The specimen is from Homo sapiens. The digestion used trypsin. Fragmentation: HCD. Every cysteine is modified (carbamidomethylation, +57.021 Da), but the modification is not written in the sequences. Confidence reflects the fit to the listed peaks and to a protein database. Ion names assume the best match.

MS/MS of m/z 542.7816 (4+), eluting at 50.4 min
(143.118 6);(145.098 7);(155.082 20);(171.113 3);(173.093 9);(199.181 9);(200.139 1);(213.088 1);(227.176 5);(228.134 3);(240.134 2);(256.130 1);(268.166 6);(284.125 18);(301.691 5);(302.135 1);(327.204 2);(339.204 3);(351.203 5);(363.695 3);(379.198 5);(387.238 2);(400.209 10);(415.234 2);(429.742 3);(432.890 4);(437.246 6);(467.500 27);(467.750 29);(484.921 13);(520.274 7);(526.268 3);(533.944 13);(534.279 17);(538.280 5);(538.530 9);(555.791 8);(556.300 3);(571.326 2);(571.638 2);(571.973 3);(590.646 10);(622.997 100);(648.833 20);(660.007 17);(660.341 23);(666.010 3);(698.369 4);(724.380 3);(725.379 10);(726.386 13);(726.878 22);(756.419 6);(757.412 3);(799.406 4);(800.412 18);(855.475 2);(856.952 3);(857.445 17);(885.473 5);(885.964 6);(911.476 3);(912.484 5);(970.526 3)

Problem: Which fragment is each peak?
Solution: internal-GL-CO = 143.118; a2 = 145.098; b2-H2O = 155.082; internal-GL = 171.113; b2 = 173.093; internal-PGL = 268.166; b3-H2O = 284.125; y5 2+ = 301.691; b3 = 302.135; internal-PGLF = 415.234; y11 3+ = 432.890; y17 4+ = 467.500; y17 4+ M+1 = 467.750; y13 3+ = 484.921; y9 2+ = 520.274; y14 3+ = 533.944; y14 3+ M+1 = 534.279; parent-H2O 4+ = 538.280; parent-NH3 4+ = 538.530; y10 2+ = 555.791; internal-PGLFGV = 571.326; y15 3+ = 571.638; y15 3+ M+1 = 571.973; y16 3+ = 590.646; y17 3+ = 622.997; y11 2+ = 648.833; y18 3+ = 666.010; y12 2+ = 698.369; y13 2+ = 726.878; y14 2+ = 800.412; y15 2+ = 856.952; y16 2+ = 885.473

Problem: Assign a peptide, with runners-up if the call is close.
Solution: ATEPGLFGVWAHNGEVRTAR (0.99)